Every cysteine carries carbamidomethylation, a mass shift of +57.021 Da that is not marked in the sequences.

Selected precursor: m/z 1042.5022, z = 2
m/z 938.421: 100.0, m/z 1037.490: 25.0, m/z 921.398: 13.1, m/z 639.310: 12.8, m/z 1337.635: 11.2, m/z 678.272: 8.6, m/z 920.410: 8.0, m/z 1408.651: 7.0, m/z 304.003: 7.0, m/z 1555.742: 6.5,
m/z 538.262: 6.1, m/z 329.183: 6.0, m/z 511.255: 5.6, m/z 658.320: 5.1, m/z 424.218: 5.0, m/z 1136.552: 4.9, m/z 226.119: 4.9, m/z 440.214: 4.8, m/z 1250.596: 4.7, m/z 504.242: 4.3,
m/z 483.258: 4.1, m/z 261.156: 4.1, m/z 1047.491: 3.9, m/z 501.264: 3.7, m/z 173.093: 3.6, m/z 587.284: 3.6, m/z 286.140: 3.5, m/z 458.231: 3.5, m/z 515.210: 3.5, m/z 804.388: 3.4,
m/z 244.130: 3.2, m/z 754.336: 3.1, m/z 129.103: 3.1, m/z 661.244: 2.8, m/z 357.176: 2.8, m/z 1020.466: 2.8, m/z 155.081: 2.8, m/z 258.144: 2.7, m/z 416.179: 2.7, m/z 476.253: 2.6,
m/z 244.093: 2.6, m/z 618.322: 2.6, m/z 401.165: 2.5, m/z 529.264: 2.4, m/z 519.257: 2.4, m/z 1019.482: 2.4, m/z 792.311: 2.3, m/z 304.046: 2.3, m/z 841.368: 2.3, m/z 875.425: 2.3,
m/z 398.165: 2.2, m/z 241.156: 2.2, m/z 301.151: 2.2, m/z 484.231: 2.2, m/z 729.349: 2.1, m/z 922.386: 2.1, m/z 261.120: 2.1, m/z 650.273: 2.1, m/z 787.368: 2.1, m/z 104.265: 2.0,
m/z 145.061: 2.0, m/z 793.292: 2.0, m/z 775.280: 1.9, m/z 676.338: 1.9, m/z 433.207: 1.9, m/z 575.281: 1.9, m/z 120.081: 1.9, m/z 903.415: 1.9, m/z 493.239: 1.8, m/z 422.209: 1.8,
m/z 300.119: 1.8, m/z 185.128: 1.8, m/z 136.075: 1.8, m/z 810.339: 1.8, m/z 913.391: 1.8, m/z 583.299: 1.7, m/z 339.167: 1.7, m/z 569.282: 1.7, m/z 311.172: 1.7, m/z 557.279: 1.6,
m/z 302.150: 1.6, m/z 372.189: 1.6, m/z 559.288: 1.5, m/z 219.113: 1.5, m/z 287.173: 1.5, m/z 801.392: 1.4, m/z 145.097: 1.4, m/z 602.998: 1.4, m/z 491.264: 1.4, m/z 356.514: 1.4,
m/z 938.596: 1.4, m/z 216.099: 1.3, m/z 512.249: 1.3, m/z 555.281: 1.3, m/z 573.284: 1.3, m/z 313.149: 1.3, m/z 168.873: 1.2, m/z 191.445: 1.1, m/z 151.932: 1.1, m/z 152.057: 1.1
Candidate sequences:
  ATAN[Deamidated]GIFASNVVPSDTNYNK (very strong, 98%)
Mods: deamidation on N4 | Elemental formula: C90H138N24O33 | Theoretical neutral mass: 2082.9858 Da | Intensity explained: 69% | Bond coverage: 16 of 19 | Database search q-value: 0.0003 | Organism: Helicobacter cinaedi | Stretches of unproven order: A1-T2, N4-G5, N19-K20
Assignments: [(938.42, "y8"), (1037.49, "y9"), (921.40, "y8-NH3"), (639.31, "y5"), (1337.64, "y12"), (678.27, "internal PSDTNY"), (920.41, "y8-H2O"), (1555.74, "y14"), (538.26, "y4"), (511.26, "b6-H2O"), (658.32, "b7-H2O"), (424.22, "y3"), (1136.55, "y10"), (226.12, "b3-H2O"), (1250.60, "y11"), (261.16, "y2"), (501.26, "a6"), (173.09, "b2"), (286.14, "internal N[Deamidated]GI"), (515.21, "internal PSDTN"), (244.13, "b3"), (754.34, "y6"), (129.10, "y1-H2O"), (357.18, "internal AN[Deamidated]GI"), (1020.47, "y9-NH3"), (155.08, "b2-H2O"), (416.18, "b5"), (244.09, "internal AN[Deamidated]G"), (401.17, "internal PSDT"), (529.26, "b6"), (1019.48, "y9-H2O"), (841.37, "y7"), (398.17, "b5-H2O"), (301.15, "internal SNV"), (729.35, "b8-H2O"), (676.34, "b7"), (433.21, "internal N[Deamidated]GIF"), (120.08, "F immonium"), (300.12, "internal PSD"), (136.08, "Y immonium"), (372.19, "internal ASNV"), (219.11, "internal FA"), (145.10, "a2"), (216.10, "internal TN")]

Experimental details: The sample is from Helicobacter cinaedi CCUG 18818 = ATCC BAA-847. Conditions of this sample: strain: ATCC BAA-847. Digestion: trypsin. These spectra were measured on Q Exactive HF.